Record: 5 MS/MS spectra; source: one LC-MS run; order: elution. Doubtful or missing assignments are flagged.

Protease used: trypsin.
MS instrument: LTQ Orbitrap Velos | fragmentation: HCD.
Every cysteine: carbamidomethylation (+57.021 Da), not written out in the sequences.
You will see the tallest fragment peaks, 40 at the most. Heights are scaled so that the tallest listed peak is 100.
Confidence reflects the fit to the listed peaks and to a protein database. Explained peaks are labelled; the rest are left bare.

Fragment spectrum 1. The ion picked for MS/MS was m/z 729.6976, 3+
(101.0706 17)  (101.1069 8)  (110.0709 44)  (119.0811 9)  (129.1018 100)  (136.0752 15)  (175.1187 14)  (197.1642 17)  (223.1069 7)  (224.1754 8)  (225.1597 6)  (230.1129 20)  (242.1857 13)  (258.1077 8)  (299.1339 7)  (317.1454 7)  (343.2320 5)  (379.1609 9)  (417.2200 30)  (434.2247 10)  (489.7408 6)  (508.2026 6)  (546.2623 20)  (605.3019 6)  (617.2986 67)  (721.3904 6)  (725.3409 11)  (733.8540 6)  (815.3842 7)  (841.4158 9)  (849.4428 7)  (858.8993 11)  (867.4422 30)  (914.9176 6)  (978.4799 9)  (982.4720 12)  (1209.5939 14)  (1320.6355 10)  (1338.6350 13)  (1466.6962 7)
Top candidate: no confident match

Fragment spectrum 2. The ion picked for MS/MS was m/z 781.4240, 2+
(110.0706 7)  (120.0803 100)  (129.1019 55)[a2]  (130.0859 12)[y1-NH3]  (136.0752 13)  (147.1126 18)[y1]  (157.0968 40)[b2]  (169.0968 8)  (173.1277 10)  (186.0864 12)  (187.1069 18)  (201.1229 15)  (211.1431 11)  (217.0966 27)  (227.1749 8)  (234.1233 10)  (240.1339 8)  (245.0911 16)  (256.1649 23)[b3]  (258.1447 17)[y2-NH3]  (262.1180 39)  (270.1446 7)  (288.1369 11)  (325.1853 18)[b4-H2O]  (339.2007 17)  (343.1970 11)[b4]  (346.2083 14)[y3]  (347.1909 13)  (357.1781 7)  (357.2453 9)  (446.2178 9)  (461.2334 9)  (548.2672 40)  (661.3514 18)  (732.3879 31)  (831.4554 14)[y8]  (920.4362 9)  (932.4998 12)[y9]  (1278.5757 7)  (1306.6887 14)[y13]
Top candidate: GVVSLSSTAAVTE[Methyl]AQK (less likely, 35%)

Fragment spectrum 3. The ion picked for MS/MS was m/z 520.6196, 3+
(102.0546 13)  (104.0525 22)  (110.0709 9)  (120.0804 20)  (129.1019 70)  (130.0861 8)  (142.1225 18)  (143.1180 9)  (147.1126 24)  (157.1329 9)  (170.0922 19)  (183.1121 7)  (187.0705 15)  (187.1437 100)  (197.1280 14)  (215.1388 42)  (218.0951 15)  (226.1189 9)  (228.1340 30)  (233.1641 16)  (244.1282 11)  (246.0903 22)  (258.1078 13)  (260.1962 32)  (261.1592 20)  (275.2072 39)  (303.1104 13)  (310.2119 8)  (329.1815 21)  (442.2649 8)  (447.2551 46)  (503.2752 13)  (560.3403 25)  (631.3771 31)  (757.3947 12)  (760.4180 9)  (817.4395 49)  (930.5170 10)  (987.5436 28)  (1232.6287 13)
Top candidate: not identified

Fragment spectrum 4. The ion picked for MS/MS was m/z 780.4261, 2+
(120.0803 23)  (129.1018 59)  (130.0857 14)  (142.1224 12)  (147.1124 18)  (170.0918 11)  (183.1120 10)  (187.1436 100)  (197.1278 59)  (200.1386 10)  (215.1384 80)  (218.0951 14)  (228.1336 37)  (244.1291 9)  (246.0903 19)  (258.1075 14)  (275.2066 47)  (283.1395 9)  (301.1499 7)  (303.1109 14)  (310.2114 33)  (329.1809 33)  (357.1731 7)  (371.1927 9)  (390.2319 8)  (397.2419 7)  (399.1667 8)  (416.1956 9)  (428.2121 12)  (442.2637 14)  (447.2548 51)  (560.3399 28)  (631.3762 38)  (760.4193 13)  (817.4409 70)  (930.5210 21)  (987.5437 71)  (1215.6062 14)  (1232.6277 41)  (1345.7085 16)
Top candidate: unassigned

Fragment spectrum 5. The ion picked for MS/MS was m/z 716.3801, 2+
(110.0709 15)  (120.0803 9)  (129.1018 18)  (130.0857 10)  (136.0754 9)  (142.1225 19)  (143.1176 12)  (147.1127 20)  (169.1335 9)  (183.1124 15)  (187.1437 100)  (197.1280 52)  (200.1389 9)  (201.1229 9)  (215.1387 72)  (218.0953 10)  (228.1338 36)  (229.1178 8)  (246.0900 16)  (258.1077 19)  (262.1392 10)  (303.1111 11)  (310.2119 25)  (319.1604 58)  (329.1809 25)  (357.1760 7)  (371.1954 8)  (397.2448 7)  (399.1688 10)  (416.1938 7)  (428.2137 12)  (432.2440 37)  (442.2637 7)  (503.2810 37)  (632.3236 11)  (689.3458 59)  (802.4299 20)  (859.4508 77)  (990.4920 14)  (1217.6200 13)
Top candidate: unidentified